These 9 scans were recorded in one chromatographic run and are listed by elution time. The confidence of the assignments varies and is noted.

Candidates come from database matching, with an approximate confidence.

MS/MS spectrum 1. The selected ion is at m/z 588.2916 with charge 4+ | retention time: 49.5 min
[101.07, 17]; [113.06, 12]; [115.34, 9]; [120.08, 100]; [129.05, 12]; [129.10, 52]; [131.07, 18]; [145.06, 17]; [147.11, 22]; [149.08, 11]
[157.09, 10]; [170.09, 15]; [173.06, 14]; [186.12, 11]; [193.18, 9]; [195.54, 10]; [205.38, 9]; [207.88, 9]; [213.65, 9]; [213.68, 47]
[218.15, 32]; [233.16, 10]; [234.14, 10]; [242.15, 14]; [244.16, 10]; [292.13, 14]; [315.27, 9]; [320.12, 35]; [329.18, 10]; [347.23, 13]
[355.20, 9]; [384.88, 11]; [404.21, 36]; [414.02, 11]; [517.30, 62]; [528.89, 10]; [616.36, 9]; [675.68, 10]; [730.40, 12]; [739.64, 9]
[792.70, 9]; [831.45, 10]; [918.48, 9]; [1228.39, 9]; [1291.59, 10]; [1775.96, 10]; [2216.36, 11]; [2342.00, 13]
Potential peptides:
#1 N(deam)GFIQSLKDDPSQSTNVLGEAK with an M+1 precursor | weak
#2 N(deam)GFIQ(deam)SLKDDPSQSTNVLGEAK | very weak
#3 N(deam)GFIQSLKDDPSQ(deam)STNVLGEAK | very weak
From protein: Immunoglobulin G-binding protein A (spa, P38507)
Organism: Staphylococcus aureus
Measured neutral mass: 2349.137 Da (M+1 peak)
What each peak is under the best match:
- 101.07: immonium Q
- 120.08: immonium F
- 129.10: y1-H2O
- 145.06: a2
- 147.11: y1
- 173.06: b2
- 218.15: y2
- 242.15: int(IQ)
- 292.13: a3
- 320.12: b3
- 329.18: y3-H2O
- 404.21: y4
- 517.30: y5
- 616.36: y6
- 730.40: y7
- 831.45: y8
- 918.48: y9

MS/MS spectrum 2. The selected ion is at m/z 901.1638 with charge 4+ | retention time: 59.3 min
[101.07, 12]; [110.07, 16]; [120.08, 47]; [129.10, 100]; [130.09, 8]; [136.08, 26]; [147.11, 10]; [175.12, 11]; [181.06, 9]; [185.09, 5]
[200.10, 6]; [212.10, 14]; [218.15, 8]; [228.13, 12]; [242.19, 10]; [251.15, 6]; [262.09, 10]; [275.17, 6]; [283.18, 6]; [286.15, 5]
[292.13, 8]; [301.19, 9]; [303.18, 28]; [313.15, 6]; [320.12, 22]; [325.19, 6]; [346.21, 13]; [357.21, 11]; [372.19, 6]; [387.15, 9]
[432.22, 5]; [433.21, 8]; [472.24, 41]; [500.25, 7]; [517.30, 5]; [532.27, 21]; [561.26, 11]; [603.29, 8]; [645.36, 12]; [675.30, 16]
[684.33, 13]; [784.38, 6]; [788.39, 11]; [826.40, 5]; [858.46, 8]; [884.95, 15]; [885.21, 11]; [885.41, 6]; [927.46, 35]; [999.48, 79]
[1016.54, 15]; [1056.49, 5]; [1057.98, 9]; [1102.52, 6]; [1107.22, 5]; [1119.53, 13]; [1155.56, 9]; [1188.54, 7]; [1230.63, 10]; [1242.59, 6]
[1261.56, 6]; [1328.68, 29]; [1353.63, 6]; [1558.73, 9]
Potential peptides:
#1 ADAQ(deam)QNKFNKDQQSAFYEILN(deam)M(ox)PNLNEEQR | very weak
#2 ADAQ(deam)QNKFNKDQQSAFYEILNM(ox)PNLNEEQR with an M+1 precursor | very weak
#3 ADAQQNKFNKDQQ(deam)SAFYEILN(deam)M(ox)PNLNEEQR | very weak
#4 ADAQQN(deam)KFNKDQQSAFYEILN(deam)M(ox)PNLNEEQR | very weak
Measured neutral mass: 3600.626 Da
What each peak is under the best match:
- 101.07: immonium Q
- 120.08: immonium F
- 136.08: immonium Y
- 175.12: y1
- 286.15: y2-NH3
- 303.18: y2
- 325.19: int(PNL)
- 372.19: int(KDQ)
- 387.15: b4
- 432.22: y3
- 500.25: y8(2+)
- 561.26: y4
- 675.30: y5
- 788.39: y6
- 885.41: y7-NH3
- 999.48: y8
- 1057.98: b18(2+)

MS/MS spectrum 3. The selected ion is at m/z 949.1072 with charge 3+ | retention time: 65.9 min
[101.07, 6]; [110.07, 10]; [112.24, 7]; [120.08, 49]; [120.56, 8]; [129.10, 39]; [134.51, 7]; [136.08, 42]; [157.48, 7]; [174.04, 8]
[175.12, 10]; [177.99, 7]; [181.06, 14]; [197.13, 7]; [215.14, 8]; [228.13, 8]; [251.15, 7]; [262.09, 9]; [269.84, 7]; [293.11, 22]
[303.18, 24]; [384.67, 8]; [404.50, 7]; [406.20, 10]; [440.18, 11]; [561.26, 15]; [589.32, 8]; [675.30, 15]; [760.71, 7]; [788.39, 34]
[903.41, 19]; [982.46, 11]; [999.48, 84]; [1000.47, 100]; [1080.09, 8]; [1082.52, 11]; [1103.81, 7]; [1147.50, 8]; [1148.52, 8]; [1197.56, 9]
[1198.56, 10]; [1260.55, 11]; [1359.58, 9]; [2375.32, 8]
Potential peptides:
#1 FNKDQQSAFYEILNM(ox)PN(deam)LNEEQR | very weak
#2 FN(deam)KDQQSAFYEILNM(ox)PNLNEEQR | very weak
#3 FNKDQQ(deam)SAFYEILNM(ox)PNLNEEQR | very weak
#4 FNKDQ(deam)QSAFYEILNM(ox)PNLNEEQR | very weak
These differ only in where the modification sits.
From protein: Immunoglobulin G-binding protein A (spa, P38507)
Organism: Staphylococcus aureus
Measured neutral mass: 2844.300 Da
What each peak is under the best match:
- 101.07: immonium Q
- 120.08: immonium F
- 136.08: immonium Y
- 175.12: y1
- 228.13: int(LN)
- 262.09: int(NM(ox))
- 293.11: int(YE)
- 303.18: y2
- 440.18: int(FYE)
- 561.26: y4
- 675.30: y5
- 788.39: y6
- 903.41: y7
- 982.46: y8-H2O
- 999.48: y16(2+)
- 1000.47: y8
- 1147.50: y9
- 1198.56: b20-H2O(2+)

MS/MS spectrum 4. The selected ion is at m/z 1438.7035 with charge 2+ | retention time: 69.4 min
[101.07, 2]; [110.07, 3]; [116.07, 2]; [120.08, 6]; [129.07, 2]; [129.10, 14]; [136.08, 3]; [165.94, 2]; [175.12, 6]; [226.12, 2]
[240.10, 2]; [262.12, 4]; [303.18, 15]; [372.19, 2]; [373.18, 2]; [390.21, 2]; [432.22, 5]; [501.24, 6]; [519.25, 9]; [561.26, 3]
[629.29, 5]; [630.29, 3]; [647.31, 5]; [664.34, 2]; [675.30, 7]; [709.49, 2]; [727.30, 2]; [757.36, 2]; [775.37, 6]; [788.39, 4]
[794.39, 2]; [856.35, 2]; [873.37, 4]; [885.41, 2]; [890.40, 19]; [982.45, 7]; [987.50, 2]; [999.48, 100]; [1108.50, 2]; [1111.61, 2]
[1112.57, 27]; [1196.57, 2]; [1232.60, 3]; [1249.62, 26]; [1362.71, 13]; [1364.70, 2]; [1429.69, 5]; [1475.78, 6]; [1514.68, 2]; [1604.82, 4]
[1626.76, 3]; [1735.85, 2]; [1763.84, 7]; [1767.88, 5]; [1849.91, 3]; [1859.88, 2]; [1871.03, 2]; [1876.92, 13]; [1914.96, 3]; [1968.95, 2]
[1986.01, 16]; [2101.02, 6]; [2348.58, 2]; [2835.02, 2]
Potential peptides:
#1 FNKEQQN(deam)AFYEILHLPNLNEEQR with an M+1 precursor | strong
Modifications: deamidation on N7
Formula: C128H191N35O41
From protein: Immunoglobulin G-binding protein A (spa, P38507)
Organism: Staphylococcus aureus
Measured neutral mass: 2875.392 Da (M+1 peak)
What each peak is:
- 101.07: immonium Q
- 110.07: immonium H
- 120.08: immonium F
- 136.08: immonium Y
- 175.12: y1
- 262.12: b2
- 303.18: y2
- 372.19: int(NKE)
- 373.18: b3-NH3
- 390.21: b3
- 432.22: y3
- 501.24: b4-H2O
- 519.25: b4
- 561.26: y4
- 629.29: b5-H2O
- 630.29: b5-NH3
- 647.31: b5
- 675.30: y5
- 757.36: b12(2+)
- 775.37: b6
- 788.39: y6
- 873.37: b7-NH3
- 885.41: y7-NH3
- 890.40: b7
- 982.45: y8-NH3
- 987.50: b16(2+)
- 999.48: y8
- 1108.50: b9
- 1112.57: y9
- 1232.60: y10-NH3
- 1249.62: y10
- 1362.71: y11
- 1429.69: precursor-NH3(2+)
- 1475.78: y12
- 1604.82: y13
- 1626.76: b13
- 1735.85: a14
- 1763.84: b14
- 1767.88: y14
- 1859.88: b15-NH3
- 1876.92: b15
- 1914.96: y15
- 1968.95: y16-NH3
- 1986.01: y16
- 2101.02: y17

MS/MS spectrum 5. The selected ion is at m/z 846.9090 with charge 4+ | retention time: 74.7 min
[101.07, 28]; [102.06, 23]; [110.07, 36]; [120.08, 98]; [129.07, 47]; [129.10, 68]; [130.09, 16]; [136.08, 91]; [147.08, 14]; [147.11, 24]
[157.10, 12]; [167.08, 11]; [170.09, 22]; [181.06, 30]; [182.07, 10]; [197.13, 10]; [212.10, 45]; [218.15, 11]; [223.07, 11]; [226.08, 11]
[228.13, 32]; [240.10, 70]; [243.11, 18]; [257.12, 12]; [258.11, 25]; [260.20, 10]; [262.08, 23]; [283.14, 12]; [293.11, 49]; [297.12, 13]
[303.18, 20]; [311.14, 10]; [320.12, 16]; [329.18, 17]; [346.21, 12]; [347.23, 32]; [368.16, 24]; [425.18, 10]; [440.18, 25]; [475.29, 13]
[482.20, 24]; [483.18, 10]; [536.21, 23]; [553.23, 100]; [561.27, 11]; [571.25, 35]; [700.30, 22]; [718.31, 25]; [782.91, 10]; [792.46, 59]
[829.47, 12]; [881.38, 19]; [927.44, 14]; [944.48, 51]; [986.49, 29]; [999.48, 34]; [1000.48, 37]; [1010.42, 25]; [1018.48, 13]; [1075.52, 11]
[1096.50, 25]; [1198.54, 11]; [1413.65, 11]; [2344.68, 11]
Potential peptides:
#1 EQQNAFYEILNM(ox)PNLNEEQRN(deam)GFIQSLK | moderate
#2 EQQNAFYEILNM(ox)PN(deam)LNEEQRNGFIQSLK | very weak
#3 EQQNAFYEILNM(ox)PNLN(deam)EEQRNGFIQSLK | very weak
From protein: Immunoglobulin G-binding protein A (spa, P38507)
Organism: Staphylococcus aureus
Measured neutral mass: 3383.607 Da
What each peak is under the best match:
- 101.07: immonium Q
- 102.06: a1
- 120.08: immonium F
- 129.10: y1-H2O
- 130.09: y1-NH3
- 136.08: immonium Y
- 147.11: y1
- 212.10: int(PN)
- 228.13: int(LN)
- 240.10: b2-H2O
- 243.11: int(QN)
- 257.12: int(QQ)
- 258.11: b2
- 260.20: y2
- 262.08: int(NM(ox))
- 283.14: int(FY-CO)
- 293.11: int(YE)
- 311.14: int(FY)
- 320.12: int(N(deam)GF)
- 329.18: int(IQS)
- 347.23: y3
- 368.16: b3-H2O
- 440.18: int(FYE)
- 475.29: y4
- 482.20: b4-H2O
- 483.18: b4-NH3
- 553.23: b5-H2O
- 571.25: b5
- 700.30: b6-H2O
- 718.31: b6
- 792.46: y7
- 881.38: b7
- 944.48: y16(2+)
- 1000.48: y25(3+)
- 1010.42: b8

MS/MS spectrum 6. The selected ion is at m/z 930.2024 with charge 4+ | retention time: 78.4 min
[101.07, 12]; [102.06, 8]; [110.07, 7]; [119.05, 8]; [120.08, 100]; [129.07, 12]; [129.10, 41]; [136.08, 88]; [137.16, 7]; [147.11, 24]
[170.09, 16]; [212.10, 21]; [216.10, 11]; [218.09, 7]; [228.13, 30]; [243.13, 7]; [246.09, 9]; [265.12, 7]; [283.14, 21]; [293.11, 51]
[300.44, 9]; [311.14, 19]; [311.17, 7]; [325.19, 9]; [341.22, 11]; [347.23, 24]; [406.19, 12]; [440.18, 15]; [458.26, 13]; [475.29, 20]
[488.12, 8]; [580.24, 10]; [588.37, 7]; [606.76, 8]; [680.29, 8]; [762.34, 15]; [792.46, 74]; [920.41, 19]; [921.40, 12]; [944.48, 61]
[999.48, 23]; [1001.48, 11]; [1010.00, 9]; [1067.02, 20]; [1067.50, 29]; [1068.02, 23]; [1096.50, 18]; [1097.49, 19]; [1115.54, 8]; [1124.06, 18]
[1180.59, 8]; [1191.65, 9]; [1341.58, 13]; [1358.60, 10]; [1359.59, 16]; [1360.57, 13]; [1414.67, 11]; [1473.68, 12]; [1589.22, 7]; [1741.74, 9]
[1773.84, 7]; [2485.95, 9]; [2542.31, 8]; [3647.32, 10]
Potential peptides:
#1 FN(deam)KDQQSAFYEILNMPNLNEEQRN(deam)GFIQSLK | weak
#2 FNKDQ(deam)QSAFYEILNMPNLNEEQRN(deam)GFIQSLK | very weak
#3 FNKDQQ(deam)SAFYEILNMPNLNEEQRN(deam)GFIQSLK | very weak
These differ only in where the modification sits.
From protein: Immunoglobulin G-binding protein A (spa, P38507)
Organism: Staphylococcus aureus
Measured neutral mass: 3716.780 Da
What each peak is under the best match:
- 101.07: immonium Q
- 102.06: immonium E
- 120.08: immonium F
- 129.10: y1-H2O
- 136.08: immonium Y
- 147.11: y1
- 212.10: int(PN)
- 216.10: int(QS)
- 218.09: int(NM-CO)
- 228.13: int(LN)
- 243.13: int(EI)
- 246.09: int(NM)
- 265.12: int(YE-CO)
- 283.14: int(FY-CO)
- 293.11: int(YE)
- 311.14: int(FY)
- 325.19: int(PNL)
- 341.22: int(ILN)
- 347.23: y3
- 406.19: int(YEI)
- 440.18: int(FYE)
- 458.26: y4-NH3
- 475.29: y4
- 588.37: y5
- 606.76: b10-H2O(2+)
- 680.29: b11(2+)
- 762.34: b6
- 792.46: y7
- 920.41: b8
- 944.48: y16(2+)
- 1001.48: y17-NH3(2+)
- 1010.00: y17(2+)
- 1067.02: y18(2+)
- 1191.65: y10
- 1341.58: b11-H2O
- 1359.59: b11

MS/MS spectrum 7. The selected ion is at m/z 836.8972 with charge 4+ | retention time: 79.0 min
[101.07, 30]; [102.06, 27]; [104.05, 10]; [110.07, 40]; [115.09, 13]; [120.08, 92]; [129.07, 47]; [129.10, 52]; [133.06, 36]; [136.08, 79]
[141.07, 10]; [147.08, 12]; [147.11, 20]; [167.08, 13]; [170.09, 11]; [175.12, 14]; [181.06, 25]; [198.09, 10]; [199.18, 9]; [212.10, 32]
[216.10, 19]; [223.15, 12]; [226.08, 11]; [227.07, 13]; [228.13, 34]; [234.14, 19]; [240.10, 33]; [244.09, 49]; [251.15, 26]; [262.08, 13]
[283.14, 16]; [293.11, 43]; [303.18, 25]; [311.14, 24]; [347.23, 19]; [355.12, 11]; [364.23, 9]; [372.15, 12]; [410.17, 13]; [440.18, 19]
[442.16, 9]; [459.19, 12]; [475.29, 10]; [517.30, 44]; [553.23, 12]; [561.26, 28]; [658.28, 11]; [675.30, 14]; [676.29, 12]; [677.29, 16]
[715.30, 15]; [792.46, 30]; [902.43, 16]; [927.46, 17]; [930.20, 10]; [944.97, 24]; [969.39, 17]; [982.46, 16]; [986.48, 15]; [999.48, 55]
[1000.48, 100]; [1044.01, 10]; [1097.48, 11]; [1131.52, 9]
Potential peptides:
#1 DQQSAFYEILNM(ox)PNLN(deam)EEQRN(deam)GFIQSLK | very weak
#2 DQQSAFYEILNM(ox)PN(deam)LNEEQRN(deam)GFIQSLK | very weak
#3 DQQSAFYEILNM(ox)PNLNEEQ(deam)RN(deam)GFIQSLK | very weak
These differ only in where the modification sits.
Measured neutral mass: 3343.560 Da
What each peak is under the best match:
- 101.07: immonium Q
- 102.06: immonium E
- 104.05: immonium M
- 120.08: immonium F
- 129.10: y1-H2O
- 136.08: immonium Y
- 147.11: y1
- 216.10: a2
- 226.08: b2-H2O
- 227.07: b2-NH3
- 244.09: b2
- 347.23: y3
- 355.12: b3-NH3
- 372.15: b3
- 440.18: int(FYE)
- 442.16: b4-NH3
- 459.19: b4
- 475.29: y4
- 677.29: b6
- 792.46: y7
- 944.97: y16(2+)
- 969.39: b8

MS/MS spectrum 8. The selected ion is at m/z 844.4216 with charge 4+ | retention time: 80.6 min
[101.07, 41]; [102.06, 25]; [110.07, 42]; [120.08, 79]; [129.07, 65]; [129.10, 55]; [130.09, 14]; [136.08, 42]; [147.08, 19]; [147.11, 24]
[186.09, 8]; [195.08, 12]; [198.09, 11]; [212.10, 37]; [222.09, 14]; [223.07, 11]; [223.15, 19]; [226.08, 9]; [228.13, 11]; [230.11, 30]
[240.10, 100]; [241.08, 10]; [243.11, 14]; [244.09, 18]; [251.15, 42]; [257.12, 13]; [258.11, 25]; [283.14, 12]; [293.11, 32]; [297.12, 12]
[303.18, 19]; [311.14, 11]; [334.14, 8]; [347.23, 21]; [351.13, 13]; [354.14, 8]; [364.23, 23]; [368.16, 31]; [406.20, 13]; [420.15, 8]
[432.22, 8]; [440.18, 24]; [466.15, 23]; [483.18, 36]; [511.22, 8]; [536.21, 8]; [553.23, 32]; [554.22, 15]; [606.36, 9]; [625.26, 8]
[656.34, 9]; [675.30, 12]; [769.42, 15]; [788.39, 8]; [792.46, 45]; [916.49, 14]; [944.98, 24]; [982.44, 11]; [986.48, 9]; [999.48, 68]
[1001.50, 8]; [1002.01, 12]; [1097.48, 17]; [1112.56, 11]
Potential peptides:
#1 EQQNAFYEILHLPN(deam)LNEEQRN(deam)GFIQSLK | very weak
#2 EQQNAFYEILHLPNLN(deam)EEQRN(deam)GFIQSLK | very weak
#3 EQQNAFYEILHLPNLNEEQ(deam)RN(deam)GFIQSLK | very weak
These differ only in where the modification sits.
Measured neutral mass: 3373.657 Da
What each peak is under the best match:
- 101.07: immonium Q
- 102.06: a1
- 110.07: immonium H
- 120.08: immonium F
- 129.10: y1-H2O
- 130.09: y1-NH3
- 136.08: immonium Y
- 147.11: y1
- 186.09: int(NA)
- 223.15: int(LH-CO)
- 226.08: int(NE-H2O)
- 228.13: int(LN)
- 230.11: a2
- 240.10: b2-H2O
- 241.08: b2-NH3
- 243.11: int(QN)
- 244.09: int(NE)
- 251.15: int(LH)
- 257.12: int(QQ)
- 258.11: b2
- 283.14: int(FY-CO)
- 293.11: int(YE)
- 311.14: int(FY)
- 347.23: y3
- 364.23: int(ILH)
- 368.16: b3-H2O
- 406.20: int(YEI)
- 440.18: int(FYE)
- 483.18: b4-NH3
- 511.22: int(AFYE)
- 553.23: b5-H2O
- 554.22: b5-NH3
- 792.46: y7
- 944.98: y16(2+)

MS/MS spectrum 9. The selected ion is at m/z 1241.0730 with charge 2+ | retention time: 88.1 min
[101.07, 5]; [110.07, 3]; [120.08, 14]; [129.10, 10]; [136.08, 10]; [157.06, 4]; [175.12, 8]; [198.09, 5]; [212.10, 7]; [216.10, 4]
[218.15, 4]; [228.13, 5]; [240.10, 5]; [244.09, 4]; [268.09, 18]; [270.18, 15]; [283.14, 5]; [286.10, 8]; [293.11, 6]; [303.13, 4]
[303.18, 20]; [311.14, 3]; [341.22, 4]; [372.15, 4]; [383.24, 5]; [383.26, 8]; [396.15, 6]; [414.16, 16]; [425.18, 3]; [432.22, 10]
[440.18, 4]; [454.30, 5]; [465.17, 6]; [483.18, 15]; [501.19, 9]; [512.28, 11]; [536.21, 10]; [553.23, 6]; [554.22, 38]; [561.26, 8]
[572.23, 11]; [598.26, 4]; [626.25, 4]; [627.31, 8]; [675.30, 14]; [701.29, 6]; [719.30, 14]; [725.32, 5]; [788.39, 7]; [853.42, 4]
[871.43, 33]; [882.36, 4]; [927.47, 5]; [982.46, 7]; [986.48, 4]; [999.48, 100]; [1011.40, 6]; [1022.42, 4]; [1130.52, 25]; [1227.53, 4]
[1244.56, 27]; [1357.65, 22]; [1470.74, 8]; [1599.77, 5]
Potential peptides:
#1 (ac)-DQQSAFYEILNMPNLNEEQR | strong
Modifications: acetylation on the N-terminus
Formula: C106H161N29O38S
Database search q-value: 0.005
From protein: Immunoglobulin G-binding protein A (spa, P38507)
Organism: Staphylococcus aureus
Measured neutral mass: 2480.131 Da
What each peak is:
- 101.07: immonium Q
- 120.08: immonium F
- 136.08: immonium Y
- 175.12: y1
- 198.09: int(QS-H2O)
- 212.10: int(PN)
- 216.10: int(QS)
- 228.13: int(LN)
- 244.09: int(NE)
- 268.09: b2-H2O
- 283.14: int(FY-CO)
- 286.10: b2
- 293.11: int(YE)
- 303.18: y2
- 311.14: int(FY)
- 341.22: int(ILN)
- 396.15: b3-H2O
- 414.16: b3
- 432.22: y3
- 440.18: int(FYE)
- 483.18: b4-H2O
- 501.19: b4
- 554.22: b5-H2O
- 561.26: y4
- 572.23: b5
- 675.30: y5
- 701.29: b6-H2O
- 719.30: b6
- 788.39: y6
- 882.36: b7
- 982.46: y8-NH3
- 999.48: y8
- 1011.40: b8
- 1130.52: y9
- 1227.53: y10-NH3
- 1244.56: y10
- 1357.65: y11
- 1470.74: y12
- 1599.77: y13

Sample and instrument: Sample: Mus musculus. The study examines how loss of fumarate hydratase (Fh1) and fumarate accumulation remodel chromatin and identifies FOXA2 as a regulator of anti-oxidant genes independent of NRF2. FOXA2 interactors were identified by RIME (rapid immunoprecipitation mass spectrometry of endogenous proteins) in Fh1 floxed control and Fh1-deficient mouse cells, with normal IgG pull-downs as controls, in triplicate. Sample conditions: strain: Fh1fl/fl cell line; material: cells; genotype: wild type (Fh1 floxed); treatment: normal IgG pull-down; time: 48 hours culture; extract: RIME immunoprecipitation, on-bead tryptic digest. Cleaved with trypsin. The measurements used Q Exactive HF as the mass spectrometer and HCD for fragmentation.